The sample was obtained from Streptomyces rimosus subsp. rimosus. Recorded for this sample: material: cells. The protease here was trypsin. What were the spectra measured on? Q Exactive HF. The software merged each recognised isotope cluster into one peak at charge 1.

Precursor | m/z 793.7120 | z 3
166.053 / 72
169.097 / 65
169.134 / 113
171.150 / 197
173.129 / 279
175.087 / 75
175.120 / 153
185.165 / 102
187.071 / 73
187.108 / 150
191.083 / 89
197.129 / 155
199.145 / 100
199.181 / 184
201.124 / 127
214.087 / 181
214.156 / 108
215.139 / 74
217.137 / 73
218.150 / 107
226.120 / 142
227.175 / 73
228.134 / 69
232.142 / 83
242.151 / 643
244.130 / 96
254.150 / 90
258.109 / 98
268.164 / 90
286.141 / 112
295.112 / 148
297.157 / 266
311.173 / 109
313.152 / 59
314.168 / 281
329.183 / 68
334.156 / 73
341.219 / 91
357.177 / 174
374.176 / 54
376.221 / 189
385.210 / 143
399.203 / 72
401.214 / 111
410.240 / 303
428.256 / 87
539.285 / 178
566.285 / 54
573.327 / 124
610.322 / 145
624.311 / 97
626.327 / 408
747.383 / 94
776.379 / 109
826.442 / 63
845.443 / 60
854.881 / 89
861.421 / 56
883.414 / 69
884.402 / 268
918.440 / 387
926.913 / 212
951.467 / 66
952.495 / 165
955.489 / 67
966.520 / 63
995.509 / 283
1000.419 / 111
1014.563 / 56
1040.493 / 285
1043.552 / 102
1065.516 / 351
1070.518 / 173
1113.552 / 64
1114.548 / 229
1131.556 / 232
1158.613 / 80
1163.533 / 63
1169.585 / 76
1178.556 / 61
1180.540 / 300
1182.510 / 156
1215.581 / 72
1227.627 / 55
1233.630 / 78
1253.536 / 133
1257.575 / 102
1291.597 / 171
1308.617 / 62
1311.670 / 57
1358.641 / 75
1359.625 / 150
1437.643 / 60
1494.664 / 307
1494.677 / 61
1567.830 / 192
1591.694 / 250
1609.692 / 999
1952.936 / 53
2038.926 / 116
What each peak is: {"y(2)+": 218.150, "y(4)+": 376.221, "y(5)+": 539.285, "y(6)+": 610.322, "y(7)+": 747.383, "y(8)+": 861.421, "y(9)+": 918.440, "y(10)+": 1065.516, "y(11)+": 1180.540, "y(12)+": 1308.617, "y(13)+": 1437.643, "y(14)+": 1494.664, "y(15)+": 1609.692, "y(16)++": 854.881, "y(18)++": 926.913, "y(20)+": 2038.926, "b(3)+": 242.151, "b(4)+": 341.219, "b(5)+": 428.256, "y(2)-NH3+": 201.124, "y(15)-H2O+": 1591.694, "b(5)-H2O+": 410.240, "a(3)+": 214.156, "internal SVG-H2O": 226.120, "internal SVG": 244.130}
Candidate: GAIVSVGSVN(deam)GEQDFGNHAYSAAK
Confidence: 98%
Competing matches: nothing close
Mods: deamidation on N10
Calculated mass: 2378.1139 Da
Mass error: +0.1 ppm
Intensity explained: 38%
Bonds covered: 18 of 23
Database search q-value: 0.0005
Protein match: Glucose 1-dehydrogenase 1 (gdhI2, A0ABY3Z4N5)
Precursor neutral mass: 2378.114 Da
Residues whose order the peaks leave open: G1-I3, G7-S8, S21-A22, A23-K24